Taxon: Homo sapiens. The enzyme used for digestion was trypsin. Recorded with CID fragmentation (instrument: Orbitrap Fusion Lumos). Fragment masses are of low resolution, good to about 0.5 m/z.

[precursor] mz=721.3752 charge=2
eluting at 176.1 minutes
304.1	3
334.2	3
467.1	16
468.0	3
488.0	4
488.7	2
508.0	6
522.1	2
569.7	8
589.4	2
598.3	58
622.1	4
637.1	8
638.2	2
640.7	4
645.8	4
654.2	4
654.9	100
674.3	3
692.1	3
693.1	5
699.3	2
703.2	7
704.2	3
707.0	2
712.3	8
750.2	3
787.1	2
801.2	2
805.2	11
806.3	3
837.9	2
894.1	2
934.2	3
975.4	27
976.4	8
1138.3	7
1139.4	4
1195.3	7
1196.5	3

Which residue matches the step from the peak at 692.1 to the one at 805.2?
A gap of 113.1 fits leucine or isoleucine (L/I), residue mass 113.1.

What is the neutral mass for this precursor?
The expression (m/z − 1.00728) × 2 evaluates to 1440.736 Da.

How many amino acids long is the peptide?
The peptide has 11 residues.

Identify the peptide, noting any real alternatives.
  [+229.1629]-YDPSIGIYGLD (99%)

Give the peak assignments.
304.1 (y3+); 467.1 (y4+); 468.0 (y4+ M+1); 508.0 (b2+); 637.1 (y6+); 638.2 (y6+ M+1); 674.3 (b4-H2O+); 692.1 (b4+); 712.3 (precursor-H2O++); 750.2 (y7+); 787.1 (b5-H2O+); 805.2 (b5+); 806.3 (b5+ M+1); 934.2 (y9+); 975.4 (b7+); 976.4 (b7+ M+1); 1138.3 (b8+); 1139.4 (b8+ M+1); 1195.3 (b9+); 1196.5 (b9+ M+1)

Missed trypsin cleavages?
None present.